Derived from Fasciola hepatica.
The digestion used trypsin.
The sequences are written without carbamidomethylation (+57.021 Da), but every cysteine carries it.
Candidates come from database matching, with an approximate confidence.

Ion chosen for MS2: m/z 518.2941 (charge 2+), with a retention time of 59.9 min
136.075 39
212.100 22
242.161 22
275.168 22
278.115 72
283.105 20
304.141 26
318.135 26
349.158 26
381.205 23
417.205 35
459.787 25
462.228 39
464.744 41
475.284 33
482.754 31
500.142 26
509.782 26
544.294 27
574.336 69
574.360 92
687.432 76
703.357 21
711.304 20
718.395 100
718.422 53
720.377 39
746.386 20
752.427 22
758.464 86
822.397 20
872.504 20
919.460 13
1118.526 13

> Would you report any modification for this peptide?
No, nothing to report.

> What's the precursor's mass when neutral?
1034.574 Da, found by subtracting 1.00728 from the m/z and multiplying the difference by 2.

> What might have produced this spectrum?
YNALVSLQK (prob. 99%)

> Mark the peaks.
imm. Y 136.075, y(2) 275.168, b(2) 278.115, b(4) 462.228, y(4) 475.284, parent-NH3²⁺ 509.782, y(5) 574.360, y(6) 687.432, y(7) 758.464, y(8) 872.504

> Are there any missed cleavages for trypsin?
It has none.

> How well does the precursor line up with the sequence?
Calc. m/z 518.2953, error -2.3 ppm.

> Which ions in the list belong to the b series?
b2 and b4.